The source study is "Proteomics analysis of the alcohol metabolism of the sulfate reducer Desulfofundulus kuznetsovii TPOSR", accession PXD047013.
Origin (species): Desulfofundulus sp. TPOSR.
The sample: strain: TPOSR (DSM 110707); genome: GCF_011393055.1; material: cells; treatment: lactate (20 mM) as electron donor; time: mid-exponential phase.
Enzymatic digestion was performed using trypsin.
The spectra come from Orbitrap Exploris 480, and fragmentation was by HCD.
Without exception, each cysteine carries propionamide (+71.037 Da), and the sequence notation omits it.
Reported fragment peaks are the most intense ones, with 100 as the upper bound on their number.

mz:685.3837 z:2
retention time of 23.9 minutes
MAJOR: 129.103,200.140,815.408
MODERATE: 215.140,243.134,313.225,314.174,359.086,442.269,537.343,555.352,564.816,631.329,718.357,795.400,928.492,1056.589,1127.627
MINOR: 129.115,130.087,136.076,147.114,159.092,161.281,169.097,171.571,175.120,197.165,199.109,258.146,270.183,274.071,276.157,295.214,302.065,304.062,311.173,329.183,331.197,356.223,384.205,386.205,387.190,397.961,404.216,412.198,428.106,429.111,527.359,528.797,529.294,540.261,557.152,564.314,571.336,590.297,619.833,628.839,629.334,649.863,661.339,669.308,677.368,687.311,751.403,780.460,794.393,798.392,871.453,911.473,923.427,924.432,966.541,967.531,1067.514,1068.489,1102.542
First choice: LEAKLPGAWQEK (0.99)
Chemical formula: C63H100N16O18; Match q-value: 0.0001; Protein match: Acetolactate synthase (SAMN02745219_01104, A0A1M6E5E3); Residues: 331-342; Residues whose order the peaks leave open: none
Marked peaks:
y1-H2O 129.103
y1-NH3 130.087
y1 147.114
immonium W 159.092
int AK 200.140
a2 215.140
b2 243.134
y2-H2O 258.146
y2 276.157
int EAK-H2O 311.173
int AKL 313.225
b3 314.174
int EAK 329.183
y3-H2O 386.205
y3-NH3 387.190
y3 404.216
int PGAW 412.198
b4 442.269
a5 527.359
y9^2+ 528.797
y9^2+ 13C 529.294
b5-H2O 537.343
int PGAWQ 540.261
b5 555.352
y10^2+ 564.314
y4 590.297
y11-H2O^2+ 619.833
y11^2+ 628.839
y5 661.339
y6 718.357
b8 780.460
y7 815.408
y8-NH3 911.473
y8 928.492
b9 966.541
y9 1056.589
y10 1127.627